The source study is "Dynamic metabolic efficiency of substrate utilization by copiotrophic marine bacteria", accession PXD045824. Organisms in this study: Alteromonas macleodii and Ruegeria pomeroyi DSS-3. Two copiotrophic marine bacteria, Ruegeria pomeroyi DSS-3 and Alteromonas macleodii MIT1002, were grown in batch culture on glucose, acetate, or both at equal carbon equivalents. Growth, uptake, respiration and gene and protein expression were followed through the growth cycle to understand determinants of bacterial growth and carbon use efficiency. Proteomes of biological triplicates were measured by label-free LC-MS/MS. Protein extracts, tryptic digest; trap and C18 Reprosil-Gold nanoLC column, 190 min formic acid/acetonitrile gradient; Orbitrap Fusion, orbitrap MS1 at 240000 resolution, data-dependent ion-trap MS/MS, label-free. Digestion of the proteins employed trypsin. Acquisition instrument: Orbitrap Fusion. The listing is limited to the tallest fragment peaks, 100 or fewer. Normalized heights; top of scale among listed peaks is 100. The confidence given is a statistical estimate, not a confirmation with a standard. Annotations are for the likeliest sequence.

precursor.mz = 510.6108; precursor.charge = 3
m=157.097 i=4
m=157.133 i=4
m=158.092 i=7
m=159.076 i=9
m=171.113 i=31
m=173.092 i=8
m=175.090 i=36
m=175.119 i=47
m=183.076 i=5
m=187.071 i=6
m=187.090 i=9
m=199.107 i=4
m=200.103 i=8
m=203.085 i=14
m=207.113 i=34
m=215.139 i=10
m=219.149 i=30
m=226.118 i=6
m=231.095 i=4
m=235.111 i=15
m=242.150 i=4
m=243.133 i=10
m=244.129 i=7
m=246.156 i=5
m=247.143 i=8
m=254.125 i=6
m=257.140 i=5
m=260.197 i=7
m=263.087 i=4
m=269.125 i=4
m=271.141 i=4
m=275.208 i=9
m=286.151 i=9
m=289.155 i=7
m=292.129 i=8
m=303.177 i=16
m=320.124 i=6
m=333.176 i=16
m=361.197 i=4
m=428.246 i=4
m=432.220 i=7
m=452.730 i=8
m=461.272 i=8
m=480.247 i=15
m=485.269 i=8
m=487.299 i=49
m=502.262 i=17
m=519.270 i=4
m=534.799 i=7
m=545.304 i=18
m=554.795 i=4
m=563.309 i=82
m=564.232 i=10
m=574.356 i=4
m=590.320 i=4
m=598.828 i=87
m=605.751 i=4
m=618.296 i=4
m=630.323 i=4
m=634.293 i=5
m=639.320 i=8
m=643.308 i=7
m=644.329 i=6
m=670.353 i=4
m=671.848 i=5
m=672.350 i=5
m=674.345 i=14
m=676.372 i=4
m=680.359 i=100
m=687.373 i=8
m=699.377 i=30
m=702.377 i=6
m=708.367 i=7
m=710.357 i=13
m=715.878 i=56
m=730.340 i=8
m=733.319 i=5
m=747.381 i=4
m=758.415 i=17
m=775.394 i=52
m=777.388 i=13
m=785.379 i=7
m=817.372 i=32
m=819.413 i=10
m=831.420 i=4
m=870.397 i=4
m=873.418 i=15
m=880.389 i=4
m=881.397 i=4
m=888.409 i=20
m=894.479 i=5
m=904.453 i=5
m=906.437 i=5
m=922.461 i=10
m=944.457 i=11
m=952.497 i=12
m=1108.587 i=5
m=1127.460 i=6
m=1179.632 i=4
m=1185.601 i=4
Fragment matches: 175.119 y(1) | 303.177 y(2) | 487.299 y(4) | 699.377 y(6) | 428.246 y(7)++ | 485.269 y(8)++ | 534.799 y(9)++ | 563.309 y(10)++ | 598.828 y(11)++ | 680.359 y(12)++ | 715.878 y(13)++ | 171.113 b(2) | 158.092 y(1)-NH3 | 286.151 y(2)-NH3 | 952.497 y(8)-NH3 | 1108.587 y(10)-NH3 | 554.795 y(10)-NH3++ | 1179.632 y(11)-NH3 | 590.320 y(11)-NH3++ | 671.848 y(12)-NH3++ | 157.097 internal-GV | 159.076 internal-DA-CO | 187.071 internal-DA | 242.150 internal-LQ | 292.129 internal-YAG | 672.350 y(12)-NH3++ isotope
Candidates, best first:
1) VAYAGVNRPDALQR | 0.99
Calculated monoisotopic mass: 1528.8110 Da
Organism: Ruegeria pomeroyi
Neutral mass: 1528.811 Da
Order not fixed by the main ion series: P9-D10, A11-L12
Probably co-isolated: AQALDC[Carbamidomethyl]LAR, charge 2, m/z 509.26; its peaks: 200.103 b(2) | 246.156 y(2) | 271.141 b(3) | 519.270 y(4) | 634.293 y(5) | 747.381 y(6)